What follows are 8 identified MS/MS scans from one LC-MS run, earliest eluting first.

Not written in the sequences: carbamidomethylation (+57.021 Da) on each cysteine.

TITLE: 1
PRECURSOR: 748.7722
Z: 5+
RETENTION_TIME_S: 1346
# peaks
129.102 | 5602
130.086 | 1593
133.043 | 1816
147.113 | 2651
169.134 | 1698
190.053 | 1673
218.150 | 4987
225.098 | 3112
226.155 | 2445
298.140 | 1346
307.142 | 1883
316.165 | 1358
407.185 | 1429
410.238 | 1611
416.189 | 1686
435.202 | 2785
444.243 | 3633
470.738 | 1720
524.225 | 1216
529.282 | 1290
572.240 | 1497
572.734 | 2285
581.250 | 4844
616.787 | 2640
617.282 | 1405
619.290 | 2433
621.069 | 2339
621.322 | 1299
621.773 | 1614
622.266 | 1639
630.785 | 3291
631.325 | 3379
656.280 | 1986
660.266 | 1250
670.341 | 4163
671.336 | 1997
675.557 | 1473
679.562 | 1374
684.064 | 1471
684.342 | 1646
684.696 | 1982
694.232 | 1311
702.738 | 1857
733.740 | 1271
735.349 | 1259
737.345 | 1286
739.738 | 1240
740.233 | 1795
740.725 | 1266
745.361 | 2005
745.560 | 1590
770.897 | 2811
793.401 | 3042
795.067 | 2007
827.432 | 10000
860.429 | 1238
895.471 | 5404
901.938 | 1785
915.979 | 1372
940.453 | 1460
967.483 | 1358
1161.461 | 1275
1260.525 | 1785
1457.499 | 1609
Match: HSHEKPDSENVPPSKHHQQPPHNSLPKPEPEAK - 0.90
Chemical formula: C162H247N51O52
Bonds covered: 14 of 32
Taxon: Homo sapiens
Identified fragments: 129.10 [y1-H2O], 130.09 [y1-NH3], 147.11 [y1], 218.15 [y2], 225.10 [b2], 226.16 [KP internal], 298.14 [PEA internal], 407.19 [b7-H2O^2], 410.24 [PPSK internal], 416.19 [b7^2], 444.24 [y4], 524.23 [b9^2], 572.24 [b10-H2O^2], 572.73 [b10-NH3^2], 581.25 [b10^2], 619.29 [b5], 621.77 [b11-H2O^2], 622.27 [b11-NH3^2], 630.79 [b11^2], 670.34 [y6], 745.36 [precursor-NH3^5], 745.56 [precursor-NH3^5 13C], 770.90 [y14^2], 795.07 [y21^3], 827.43 [y22^3], 895.47 [y8], 967.48 [y17^2]

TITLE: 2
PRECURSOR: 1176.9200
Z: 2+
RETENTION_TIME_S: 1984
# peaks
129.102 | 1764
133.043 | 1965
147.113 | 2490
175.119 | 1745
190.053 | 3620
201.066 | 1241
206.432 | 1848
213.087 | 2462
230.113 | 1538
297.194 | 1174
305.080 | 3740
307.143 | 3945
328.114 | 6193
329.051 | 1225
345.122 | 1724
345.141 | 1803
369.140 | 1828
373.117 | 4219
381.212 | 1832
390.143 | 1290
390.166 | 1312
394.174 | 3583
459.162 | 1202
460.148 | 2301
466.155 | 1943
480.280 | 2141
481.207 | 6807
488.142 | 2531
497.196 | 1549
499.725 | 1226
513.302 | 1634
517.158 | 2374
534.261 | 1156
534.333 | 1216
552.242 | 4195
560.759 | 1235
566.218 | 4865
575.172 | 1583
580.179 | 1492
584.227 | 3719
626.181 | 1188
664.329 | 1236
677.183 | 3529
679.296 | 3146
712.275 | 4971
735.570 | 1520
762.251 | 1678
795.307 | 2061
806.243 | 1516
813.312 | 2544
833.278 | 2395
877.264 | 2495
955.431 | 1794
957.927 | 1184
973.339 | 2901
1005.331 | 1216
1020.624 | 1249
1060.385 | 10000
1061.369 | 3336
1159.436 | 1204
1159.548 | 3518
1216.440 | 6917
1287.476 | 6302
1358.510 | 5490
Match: (+43.01)-M(+15.99)DPNCSCAAAGVSCTCASSCK - 0.99
Chemical formula: C85H141N29O37S6
Bonds covered: 11 of 20
Taxon: Homo sapiens
Identified fragments: 129.10 [y1-H2O], 133.04 [imm C(cam)], 147.11 [y1], 307.14 [y2], 390.14 [SCAA internal], 394.17 [y3], 459.16 [PNCS internal], 481.21 [y4], 552.24 [y5], 712.28 [y6], 795.31 [y15^2], 813.31 [y7], 973.34 [y8], 1060.39 [y9], 1159.44 [y10]

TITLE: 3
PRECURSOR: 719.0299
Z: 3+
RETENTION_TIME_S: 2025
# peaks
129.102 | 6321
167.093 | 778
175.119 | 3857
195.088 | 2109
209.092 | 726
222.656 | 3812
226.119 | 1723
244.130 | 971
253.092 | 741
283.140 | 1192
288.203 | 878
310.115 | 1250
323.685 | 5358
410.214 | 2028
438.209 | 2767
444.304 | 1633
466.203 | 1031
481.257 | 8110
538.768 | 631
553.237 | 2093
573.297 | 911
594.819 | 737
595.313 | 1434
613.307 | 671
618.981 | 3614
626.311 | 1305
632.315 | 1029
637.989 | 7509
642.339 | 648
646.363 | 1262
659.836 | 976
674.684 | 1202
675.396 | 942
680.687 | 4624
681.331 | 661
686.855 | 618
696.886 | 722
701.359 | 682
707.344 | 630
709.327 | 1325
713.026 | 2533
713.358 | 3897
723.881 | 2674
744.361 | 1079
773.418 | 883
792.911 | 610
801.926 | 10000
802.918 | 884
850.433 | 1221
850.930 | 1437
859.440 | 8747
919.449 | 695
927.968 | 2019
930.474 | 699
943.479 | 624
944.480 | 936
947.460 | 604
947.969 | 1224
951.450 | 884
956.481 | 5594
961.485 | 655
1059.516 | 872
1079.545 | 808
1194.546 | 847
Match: DKGHDGVKELDSLN(+0.98)SDRLR - 0.99
Chemical formula: C88H147N29O34
Bonds covered: 15 of 18
Taxon: Homo sapiens
Identified fragments: 167.09 [GH-CO internal], 175.12 [y1], 195.09 [GH internal], 222.66 [y3^2], 226.12 [b2-H2O], 244.13 [b2], 253.09 [HD internal], 283.14 [b3-H2O], 288.20 [y2], 310.12 [GHD internal], 323.69 [y5^2], 410.21 [a4], 438.21 [b4], 444.30 [y3], 481.26 [y8^2], 538.77 [y9^2], 553.24 [b5], 595.31 [y10^2], 618.98 [y16^3], 637.99 [y17^3], 646.36 [y5], 659.84 [y11^2], 680.69 [y18^3], 681.33 [a7], 709.33 [b7], 713.03 [precursor-H2O^3], 713.36 [precursor-NH3^3], 723.88 [y12^2], 744.36 [y6-NH3], 773.42 [y13^2], 801.93 [y14^2], 850.43 [y15-H2O^2], 850.93 [y15-NH3^2], 859.44 [y15^2], 919.45 [y16-NH3^2], 927.97 [y16^2], 944.48 [y8-NH3], 947.97 [y17-NH3^2], 956.48 [y17^2], 1059.52 [y9-NH3], 1079.55 [b10]

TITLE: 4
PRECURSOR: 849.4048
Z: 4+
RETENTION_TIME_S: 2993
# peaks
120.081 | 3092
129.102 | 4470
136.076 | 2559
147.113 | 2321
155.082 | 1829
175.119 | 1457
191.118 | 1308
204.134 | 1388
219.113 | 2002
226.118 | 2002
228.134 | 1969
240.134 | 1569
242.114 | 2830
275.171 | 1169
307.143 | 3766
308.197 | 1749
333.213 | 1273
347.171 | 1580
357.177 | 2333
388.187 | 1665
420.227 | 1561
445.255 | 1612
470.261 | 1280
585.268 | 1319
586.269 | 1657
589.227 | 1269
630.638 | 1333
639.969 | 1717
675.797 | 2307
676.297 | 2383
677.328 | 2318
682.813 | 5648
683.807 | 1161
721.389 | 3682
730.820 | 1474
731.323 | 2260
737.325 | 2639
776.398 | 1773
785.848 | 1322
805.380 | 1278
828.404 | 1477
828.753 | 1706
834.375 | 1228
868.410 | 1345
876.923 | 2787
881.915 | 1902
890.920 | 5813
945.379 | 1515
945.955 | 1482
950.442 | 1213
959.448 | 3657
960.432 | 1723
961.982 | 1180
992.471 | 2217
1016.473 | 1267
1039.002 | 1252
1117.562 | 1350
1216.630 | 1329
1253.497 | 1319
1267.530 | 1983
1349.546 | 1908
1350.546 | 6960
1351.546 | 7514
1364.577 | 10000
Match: EAEKQNYLAEHCPPLHIPGSMSEVQELCK - 0.90
Chemical formula: C145H228N40O48S3
Bonds covered: 12 of 28
Taxon: Homo sapiens
Identified fragments: 129.10 [y1-H2O], 136.08 [imm Y], 147.11 [y1], 242.11 [PGS internal], 307.14 [y2], 308.20 [PPL internal], 357.18 [EVQ internal], 420.23 [y3], 445.26 [PPLH internal], 470.26 [VQEL internal], 589.23 [PGSMSE internal], 639.97 [b16^3], 677.33 [y5], 682.81 [y12^2], 737.33 [b12^2], 776.40 [y6], 785.85 [b13^2], 834.38 [b14^2], 881.92 [b15-H2O^2], 890.92 [b15^2], 950.44 [b16-H2O^2], 959.45 [b16^2], 992.47 [y8]

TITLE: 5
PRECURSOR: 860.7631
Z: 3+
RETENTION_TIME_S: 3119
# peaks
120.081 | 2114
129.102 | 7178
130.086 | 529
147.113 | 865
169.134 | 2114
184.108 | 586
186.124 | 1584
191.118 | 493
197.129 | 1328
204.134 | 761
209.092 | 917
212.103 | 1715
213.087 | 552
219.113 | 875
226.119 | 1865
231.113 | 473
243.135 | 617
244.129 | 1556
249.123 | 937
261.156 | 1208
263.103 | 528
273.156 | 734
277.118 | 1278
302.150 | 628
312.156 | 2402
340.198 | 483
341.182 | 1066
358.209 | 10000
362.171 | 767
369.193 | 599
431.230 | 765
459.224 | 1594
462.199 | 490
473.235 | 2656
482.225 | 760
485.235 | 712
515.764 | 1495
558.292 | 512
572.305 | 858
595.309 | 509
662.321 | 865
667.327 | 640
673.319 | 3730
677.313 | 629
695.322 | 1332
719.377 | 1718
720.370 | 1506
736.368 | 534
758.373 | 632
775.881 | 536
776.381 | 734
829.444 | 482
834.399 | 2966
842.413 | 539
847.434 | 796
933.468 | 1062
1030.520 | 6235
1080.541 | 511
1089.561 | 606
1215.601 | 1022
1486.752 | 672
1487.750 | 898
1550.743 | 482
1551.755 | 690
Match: DKGTM(+15.99)LGKIEFEGQPVDFVDPNK - 0.99
Chemical formula: C114H178N28O38S
Bonds covered: 14 of 22
Taxon: Homo sapiens
Identified fragments: 120.08 [imm F], 129.10 [y1-H2O], 130.09 [y1-NH3], 147.11 [y1], 169.13 [PV-CO internal], 184.11 [PN-CO internal], 186.12 [KG internal], 197.13 [PV internal], 212.10 [PN internal], 213.09 [DP internal], 226.12 [b2-H2O], 243.14 [IE internal], 244.13 [b2], 249.12 [EF-CO internal], 261.16 [y2], 263.10 [DF internal], 273.16 [a3], 277.12 [EF internal], 312.16 [PVD internal], 340.20 [y3-H2O], 341.18 [y3-NH3], 358.21 [y3], 362.17 [VDF internal], 459.22 [PVDF internal], 462.20 [FEGQ internal], 473.24 [y4], 485.24 [b5-CH4SO], 515.76 [y9^2], 558.29 [PVDFV internal], 572.31 [y5], 662.32 [b6], 673.32 [PVDFVD internal], 719.38 [y6], 775.88 [b14^2], 776.38 [b14^2 13C], 834.40 [y7], 847.43 [b8], 933.47 [y8], 1030.52 [y9], 1089.56 [b10], 1215.60 [y11], 1486.75 [b14-CH4SO], 1487.75 [b14-CH4SO 13C], 1550.74 [b14], 1551.76 [b14 13C]

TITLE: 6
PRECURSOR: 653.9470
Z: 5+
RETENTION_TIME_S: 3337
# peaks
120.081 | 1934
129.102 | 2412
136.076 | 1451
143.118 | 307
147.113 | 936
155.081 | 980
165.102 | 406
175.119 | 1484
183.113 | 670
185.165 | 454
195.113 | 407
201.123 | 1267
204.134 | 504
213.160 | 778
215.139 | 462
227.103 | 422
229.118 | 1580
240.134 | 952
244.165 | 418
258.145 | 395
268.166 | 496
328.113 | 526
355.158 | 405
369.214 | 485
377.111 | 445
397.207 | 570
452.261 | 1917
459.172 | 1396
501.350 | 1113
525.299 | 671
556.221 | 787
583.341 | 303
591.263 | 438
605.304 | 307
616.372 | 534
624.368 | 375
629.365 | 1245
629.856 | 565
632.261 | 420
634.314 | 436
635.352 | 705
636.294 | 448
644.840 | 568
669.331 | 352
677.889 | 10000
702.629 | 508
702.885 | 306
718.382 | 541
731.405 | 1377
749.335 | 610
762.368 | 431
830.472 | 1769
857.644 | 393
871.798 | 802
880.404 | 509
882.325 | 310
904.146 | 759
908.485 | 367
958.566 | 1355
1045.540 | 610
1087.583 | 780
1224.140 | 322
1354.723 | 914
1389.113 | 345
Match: LDDDPPPSTLLKDYQNVPGIEKVDDVVKR - 0.90
Chemical formula: C144H233N37O49
Bonds covered: 11 of 28
Taxon: Homo sapiens
Identified fragments: 136.08 [imm Y], 155.08 [PG internal], 175.12 [y1], 195.11 [PP internal], 201.12 [a2], 215.14 [TL internal], 229.12 [b2], 240.13 [EK-H2O internal], 258.15 [EK internal], 268.17 [PGI internal], 328.11 [DDP internal], 397.21 [PGIE internal], 452.26 [y12^3], 459.17 [b4], 501.35 [y4], 525.30 [PGIEK internal], 556.22 [b5], 616.37 [y5], 624.37 [PGIEKV internal], 629.37 [y11^2], 677.89 [y12^2], 731.41 [y6], 830.47 [y7], 958.57 [y8]

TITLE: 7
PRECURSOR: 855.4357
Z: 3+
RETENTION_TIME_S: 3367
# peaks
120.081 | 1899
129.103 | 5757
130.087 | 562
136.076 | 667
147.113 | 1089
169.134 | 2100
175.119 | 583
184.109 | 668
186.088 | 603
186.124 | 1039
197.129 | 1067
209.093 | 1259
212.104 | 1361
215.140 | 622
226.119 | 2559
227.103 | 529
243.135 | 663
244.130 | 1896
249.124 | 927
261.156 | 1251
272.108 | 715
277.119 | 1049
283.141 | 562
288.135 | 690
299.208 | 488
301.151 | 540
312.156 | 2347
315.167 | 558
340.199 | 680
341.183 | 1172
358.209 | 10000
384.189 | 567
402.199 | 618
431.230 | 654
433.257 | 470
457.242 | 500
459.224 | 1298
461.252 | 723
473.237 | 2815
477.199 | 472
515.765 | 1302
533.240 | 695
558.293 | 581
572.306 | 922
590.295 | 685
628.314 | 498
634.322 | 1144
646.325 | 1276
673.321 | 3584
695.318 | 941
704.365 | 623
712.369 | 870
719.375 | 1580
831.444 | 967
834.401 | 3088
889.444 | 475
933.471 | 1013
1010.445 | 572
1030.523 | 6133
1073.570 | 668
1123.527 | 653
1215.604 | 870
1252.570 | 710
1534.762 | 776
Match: DKGTMLGKIEFEGQPVDFVDPNK - 0.99
Chemical formula: C114H178N28O37S
Bonds covered: 17 of 22
Taxon: Homo sapiens
Identified fragments: 120.08 [imm F], 129.10 [y1-H2O], 130.09 [y1-NH3], 147.11 [y1], 169.13 [PV-CO internal], 184.11 [PN-CO internal], 186.09 [GQ internal], 186.12 [KG internal], 197.13 [PV internal], 212.10 [PN internal], 215.14 [IE-CO internal], 226.12 [b2-H2O], 227.10 [b2-NH3], 243.14 [IE internal], 244.13 [b2], 249.12 [EF-CO internal], 261.16 [y2], 277.12 [EF internal], 283.14 [b3-H2O], 299.21 [LGK internal], 301.15 [b3], 312.16 [PVD internal], 340.20 [y3-H2O], 341.18 [y3-NH3], 358.21 [y3], 384.19 [b4-H2O], 402.20 [b4], 459.22 [PVDF internal], 473.24 [y4], 477.20 [DFVD internal], 515.77 [y9^2], 533.24 [b5], 558.29 [PVDFV internal], 572.31 [y5], 628.31 [b6-H2O], 646.33 [b6], 673.32 [PVDFVD internal], 719.38 [y6], 831.44 [b8], 834.40 [y7], 933.47 [y8], 1030.52 [y9], 1073.57 [b10], 1215.60 [y11], 1534.76 [b14]

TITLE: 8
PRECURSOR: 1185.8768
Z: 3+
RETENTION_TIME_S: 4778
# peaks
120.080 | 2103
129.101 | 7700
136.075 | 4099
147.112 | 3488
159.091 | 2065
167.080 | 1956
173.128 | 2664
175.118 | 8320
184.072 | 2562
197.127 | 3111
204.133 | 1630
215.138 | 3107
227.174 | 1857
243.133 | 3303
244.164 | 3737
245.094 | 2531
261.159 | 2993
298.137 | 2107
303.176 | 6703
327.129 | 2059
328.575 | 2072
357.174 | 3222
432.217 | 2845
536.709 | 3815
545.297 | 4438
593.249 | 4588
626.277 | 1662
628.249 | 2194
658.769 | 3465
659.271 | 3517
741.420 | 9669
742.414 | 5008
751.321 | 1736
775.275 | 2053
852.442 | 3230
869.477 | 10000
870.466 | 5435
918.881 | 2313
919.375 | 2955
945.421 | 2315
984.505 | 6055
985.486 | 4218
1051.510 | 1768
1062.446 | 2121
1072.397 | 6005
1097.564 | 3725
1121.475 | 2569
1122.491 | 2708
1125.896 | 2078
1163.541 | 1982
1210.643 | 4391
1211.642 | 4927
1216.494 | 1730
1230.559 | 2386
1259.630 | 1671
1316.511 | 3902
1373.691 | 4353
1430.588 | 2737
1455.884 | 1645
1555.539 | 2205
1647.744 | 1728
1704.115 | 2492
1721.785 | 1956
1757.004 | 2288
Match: M(+15.99)PGQTEDPAELMLENYDTMYLLDQPVLEQR - 0.85; or another sequence or form - 0.15
Chemical formula: C153H239N37O54S3
Bonds covered: 8 of 29
Taxon: Homo sapiens
Identified fragments: 136.08 [imm Y], 175.12 [y1], 245.09 [b2], 298.14 [PAE internal], 303.18 [y2], 357.17 [LEN internal], 432.22 [y3], 545.30 [y4], 628.25 [PGQTED internal], 741.42 [y6], 869.48 [y7], 984.51 [y8], 1647.74 [y28-NH3^2]

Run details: Taxonomy: Homo sapiens. Recorded for this sample: clinical group: histologically normal; time: fetal; material: liver; extract: basic reversed-phase peptide fractionation; method: basic reversed-phase fractionation, LTQ Orbitrap Elite; fraction: 14. Digestion: trypsin. Fragmentation used: HCD.